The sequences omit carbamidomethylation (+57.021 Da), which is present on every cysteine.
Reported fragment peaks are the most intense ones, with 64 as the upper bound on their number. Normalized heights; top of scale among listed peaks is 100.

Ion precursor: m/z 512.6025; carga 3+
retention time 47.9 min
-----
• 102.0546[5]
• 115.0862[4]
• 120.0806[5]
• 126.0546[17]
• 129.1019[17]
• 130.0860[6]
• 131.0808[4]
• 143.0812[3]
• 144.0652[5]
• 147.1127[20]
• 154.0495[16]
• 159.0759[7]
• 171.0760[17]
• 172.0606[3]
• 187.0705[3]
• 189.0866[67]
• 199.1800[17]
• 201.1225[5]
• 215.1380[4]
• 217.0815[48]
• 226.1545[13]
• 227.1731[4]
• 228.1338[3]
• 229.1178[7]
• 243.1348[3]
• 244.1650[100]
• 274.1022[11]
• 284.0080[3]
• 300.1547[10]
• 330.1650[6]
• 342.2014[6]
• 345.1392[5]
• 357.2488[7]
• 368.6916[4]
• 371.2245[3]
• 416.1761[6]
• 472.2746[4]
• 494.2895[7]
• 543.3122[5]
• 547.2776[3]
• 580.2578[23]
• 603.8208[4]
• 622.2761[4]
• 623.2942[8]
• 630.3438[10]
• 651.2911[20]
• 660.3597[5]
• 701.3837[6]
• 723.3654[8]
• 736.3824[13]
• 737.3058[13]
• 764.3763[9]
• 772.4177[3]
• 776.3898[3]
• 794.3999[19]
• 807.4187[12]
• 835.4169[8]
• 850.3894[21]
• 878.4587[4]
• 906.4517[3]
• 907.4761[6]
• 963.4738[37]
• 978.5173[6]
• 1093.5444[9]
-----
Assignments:
102.0546	E immonium
115.0862	internal AA-CO
129.1019	y1-H2O
130.0860	y1-NH3
131.0808	internal AS-CO
143.0812	internal AA
147.1127	y1
159.0759	internal AS
187.0705	internal AD
189.0866	a2
199.1800	internal LI-CO
201.1225	internal DI-CO
215.1380	internal EL-CO
217.0815	b2
226.1545	y2-H2O
227.1731	internal LI
229.1178	internal DI
243.1348	internal EL
244.1650	y2
274.1022	internal SAD
300.1547	internal ADI
330.1650	b3
345.1392	internal ASAD
357.2488	y3
472.2746	y4
543.3122	y5
547.2776	y11 2+
580.2578	b5
603.8208	y12 2+
630.3438	y6
651.2911	b6
660.3597	y13 2+
701.3837	y7
736.3824	a7
764.3763	b7
772.4177	y8
807.4187	a8
835.4169	b8
878.4587	a9
906.4517	b9
1093.5444	y11
Suggested sequence: SELIDAIAASADIPK plus a sodium ion in place of a proton (+21.982 Da), site not determined
Probability correct: 90%
Other candidates: none found

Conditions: Protein digestion was performed with trypsin. For these measurements the instrument was LTQ Orbitrap Velos and fragmentation was done by HCD.